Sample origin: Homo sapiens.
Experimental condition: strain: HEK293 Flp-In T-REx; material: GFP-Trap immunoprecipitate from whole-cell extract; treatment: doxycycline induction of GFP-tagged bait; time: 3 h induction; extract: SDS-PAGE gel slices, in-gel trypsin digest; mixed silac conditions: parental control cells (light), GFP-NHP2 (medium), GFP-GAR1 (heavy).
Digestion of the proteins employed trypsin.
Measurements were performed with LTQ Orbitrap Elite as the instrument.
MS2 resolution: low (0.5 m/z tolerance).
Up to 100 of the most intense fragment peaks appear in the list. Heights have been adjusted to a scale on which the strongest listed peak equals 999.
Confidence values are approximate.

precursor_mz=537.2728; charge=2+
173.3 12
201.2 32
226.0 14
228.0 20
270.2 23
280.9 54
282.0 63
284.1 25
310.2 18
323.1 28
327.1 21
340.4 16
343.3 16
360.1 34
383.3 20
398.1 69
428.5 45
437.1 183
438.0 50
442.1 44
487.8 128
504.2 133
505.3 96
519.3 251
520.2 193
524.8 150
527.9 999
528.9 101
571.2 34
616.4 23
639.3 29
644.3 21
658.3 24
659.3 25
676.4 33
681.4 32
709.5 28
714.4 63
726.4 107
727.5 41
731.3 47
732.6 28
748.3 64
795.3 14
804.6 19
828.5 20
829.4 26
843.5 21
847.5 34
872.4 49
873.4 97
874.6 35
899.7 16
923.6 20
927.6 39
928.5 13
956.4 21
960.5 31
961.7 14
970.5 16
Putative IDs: {"LSM(+15.99)SQLNEK(+8.01)": 0.99}
Modified residues: oxidation on M3 and a heavy SILAC label on K9 | Calculated mass: 1072.5314 Da | Mass error: -0.3 ppm | Protein match: ATP-dependent RNA helicase A (DHX9, Q08211) | Protein positions: 622-630 | Precursor neutral mass: 1072.531 Da | Order not fixed by the main ion series: Q5-L6, E8-K9
Explained peaks:
y2 +EK(+8.01): 284.1
y3 +N: 398.1
y5 +QL: 639.3
y6 +S: 726.4
y7 +M(+15.99): 873.4
y7++: 437.1
y8 +S: 960.5
b2 +LS: 201.2
b6: 676.4
y6-NH3: 709.5
b6-H2O: 658.3
b6-NH3: 659.3
precursor-H2O++: 527.9
y6 13C: 727.5